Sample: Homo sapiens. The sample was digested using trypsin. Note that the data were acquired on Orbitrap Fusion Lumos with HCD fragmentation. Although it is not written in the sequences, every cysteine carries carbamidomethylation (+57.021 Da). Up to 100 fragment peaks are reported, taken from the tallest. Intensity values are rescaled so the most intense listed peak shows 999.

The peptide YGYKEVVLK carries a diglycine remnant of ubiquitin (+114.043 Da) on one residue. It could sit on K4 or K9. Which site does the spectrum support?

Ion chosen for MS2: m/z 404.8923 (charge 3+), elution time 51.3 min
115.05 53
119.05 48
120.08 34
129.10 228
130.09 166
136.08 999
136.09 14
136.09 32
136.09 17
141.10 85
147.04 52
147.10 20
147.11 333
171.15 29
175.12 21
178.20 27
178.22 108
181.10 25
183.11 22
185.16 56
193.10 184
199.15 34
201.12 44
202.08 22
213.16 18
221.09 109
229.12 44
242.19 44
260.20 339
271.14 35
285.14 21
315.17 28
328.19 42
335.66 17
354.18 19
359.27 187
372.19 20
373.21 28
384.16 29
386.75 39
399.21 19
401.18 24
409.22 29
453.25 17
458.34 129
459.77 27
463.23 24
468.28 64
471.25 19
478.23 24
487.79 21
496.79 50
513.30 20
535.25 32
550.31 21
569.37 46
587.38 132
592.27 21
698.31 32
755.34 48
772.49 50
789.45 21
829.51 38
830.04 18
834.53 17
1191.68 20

The modified residue is K4: YGYK(+114.04)EVVLK. The modification must be on K4, not on K9, to fit y1 at 147.11, y2 at 260.20 and y3 at 359.27.

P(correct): 99%
Peak identities: y1 at 147.11, y2 at 260.20, y3 at 359.27, y4 at 458.34, y5 at 587.38, y6 at 829.51, y7++ at 496.79, b2 at 221.09, b3 at 384.16, b5 at 755.34, y1-H2O at 129.10, y1-NH3 at 130.09, y2-H2O at 242.19, y5-H2O at 569.37, y7-H2O++ at 487.79, a2 at 193.10, int VV-CO at 171.15, int VL-CO at 185.16, int VV at 199.15, int EV-CO at 201.12, int VL at 213.16, int EV at 229.12, int EVV at 328.19, int K(+114.04)E-H2O at 354.18, int K(+114.04)E at 372.19, int K(+114.04)EV-H2O at 453.25, int GYK(+114.04) at 463.23, int K(+114.04)EV at 471.25, int YK(+114.04)E at 535.25, int GYK(+114.04)E at 592.27, Imm-Y at 136.08